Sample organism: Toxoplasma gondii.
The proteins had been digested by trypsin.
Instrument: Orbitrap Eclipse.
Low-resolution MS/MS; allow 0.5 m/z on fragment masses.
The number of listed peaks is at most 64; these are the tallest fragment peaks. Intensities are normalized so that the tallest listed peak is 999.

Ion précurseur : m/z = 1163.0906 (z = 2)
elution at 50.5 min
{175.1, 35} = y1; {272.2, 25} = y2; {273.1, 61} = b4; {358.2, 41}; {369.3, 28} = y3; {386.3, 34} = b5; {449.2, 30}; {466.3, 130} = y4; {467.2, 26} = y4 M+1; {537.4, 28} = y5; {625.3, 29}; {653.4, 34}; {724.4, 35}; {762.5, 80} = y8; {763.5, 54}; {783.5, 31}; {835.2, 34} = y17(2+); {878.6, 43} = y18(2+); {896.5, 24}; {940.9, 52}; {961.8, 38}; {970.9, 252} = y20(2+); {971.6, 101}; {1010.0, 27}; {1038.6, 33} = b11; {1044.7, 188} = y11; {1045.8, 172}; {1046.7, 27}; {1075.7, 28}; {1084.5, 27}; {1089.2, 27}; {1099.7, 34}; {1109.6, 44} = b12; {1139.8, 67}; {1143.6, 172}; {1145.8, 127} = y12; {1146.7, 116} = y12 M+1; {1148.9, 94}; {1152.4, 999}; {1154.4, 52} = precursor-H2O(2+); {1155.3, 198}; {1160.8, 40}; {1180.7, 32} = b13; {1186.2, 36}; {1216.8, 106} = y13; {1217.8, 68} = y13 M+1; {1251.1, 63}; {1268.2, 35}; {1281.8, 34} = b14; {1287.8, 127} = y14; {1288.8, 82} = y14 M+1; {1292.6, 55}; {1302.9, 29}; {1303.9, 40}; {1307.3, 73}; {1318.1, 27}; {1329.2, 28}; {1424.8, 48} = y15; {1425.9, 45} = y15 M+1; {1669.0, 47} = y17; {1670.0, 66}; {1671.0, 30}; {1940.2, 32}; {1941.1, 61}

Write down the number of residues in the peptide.
The peptide is 25 residues long.

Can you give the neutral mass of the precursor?
Evaluating 2 × (m/z − 1.00728) gives 2324.167 Da.

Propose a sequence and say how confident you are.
{"SAGGIPSSPFHAATPANPGAAPPPR": "99%"}

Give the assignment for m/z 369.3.
The m/z 369.3 peak is y3, meaning the last 3 residues (PPR), charge 1+.

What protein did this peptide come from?
Transport protein Sec24, putative (TGME49_277000, A0A125YZT1), residues 95 to 119.

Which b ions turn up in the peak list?
b4, b5, b11, b12, b13 and b14.

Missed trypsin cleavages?
The peptide contains none.